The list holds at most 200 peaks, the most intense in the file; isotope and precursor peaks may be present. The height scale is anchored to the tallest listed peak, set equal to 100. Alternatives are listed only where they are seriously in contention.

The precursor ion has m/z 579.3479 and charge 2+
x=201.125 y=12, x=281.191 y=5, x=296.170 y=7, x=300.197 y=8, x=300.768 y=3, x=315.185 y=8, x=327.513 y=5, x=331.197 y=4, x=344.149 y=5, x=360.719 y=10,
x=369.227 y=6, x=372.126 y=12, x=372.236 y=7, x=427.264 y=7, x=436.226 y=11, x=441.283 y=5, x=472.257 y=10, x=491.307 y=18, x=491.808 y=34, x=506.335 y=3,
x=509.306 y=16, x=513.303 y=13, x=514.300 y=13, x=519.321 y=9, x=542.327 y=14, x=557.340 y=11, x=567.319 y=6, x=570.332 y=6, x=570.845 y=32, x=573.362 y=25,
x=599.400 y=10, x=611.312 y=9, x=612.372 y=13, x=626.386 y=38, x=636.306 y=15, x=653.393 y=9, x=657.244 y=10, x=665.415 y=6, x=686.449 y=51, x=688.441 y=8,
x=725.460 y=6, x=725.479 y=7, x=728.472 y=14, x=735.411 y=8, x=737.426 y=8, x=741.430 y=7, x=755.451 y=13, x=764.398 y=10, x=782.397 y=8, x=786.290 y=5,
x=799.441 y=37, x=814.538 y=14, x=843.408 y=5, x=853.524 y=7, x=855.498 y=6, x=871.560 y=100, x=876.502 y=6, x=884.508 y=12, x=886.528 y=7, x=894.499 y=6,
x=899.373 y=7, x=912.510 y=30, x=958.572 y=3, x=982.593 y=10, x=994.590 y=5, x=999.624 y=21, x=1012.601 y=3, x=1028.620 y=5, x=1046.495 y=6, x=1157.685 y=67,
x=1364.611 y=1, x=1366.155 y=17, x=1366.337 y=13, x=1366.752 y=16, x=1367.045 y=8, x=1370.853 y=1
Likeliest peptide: GTQGKIVDLVK, 0.99
Error: -0.3 ppm; Cleavages seen: 7 of 10; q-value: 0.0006; Source protein: Alpha-1-antitrypsin (SERPINA1, P01009); Residues: 188-198; Order not fixed by the main ion series: G1-T2, V7-D8, V10-K11
Peak annotations: 871.560 -> y8+ | 686.449 -> y6+ | 799.441 -> b8+ | 491.808 -> y9-NH3++ | 570.845 -> p-NH3++ | 912.510 -> b9+ | 573.362 -> y5+ | 999.624 -> y9+ | 491.307 -> y9-H2O++ | 814.538 -> y7+ | 542.327 -> y10-NH3++ | 472.257 -> b5+ | 982.593 -> y9-NH3+ | 782.397 -> b8-NH3+ | 427.264 -> int QGKI | 894.499 -> b9-H2O+ | 567.319 -> b6-H2O+ | 570.332 -> p-H2O++

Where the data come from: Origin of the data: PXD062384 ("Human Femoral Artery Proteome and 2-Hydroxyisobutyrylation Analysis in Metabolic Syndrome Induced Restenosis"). The sample analysed here came from Homo sapiens. Cleavage enzyme: trypsin. Instrument: timsTOF Pro. These are deconvoluted peaks, so an ion of higher charge, the precursor included, can appear at its 1+ m/z.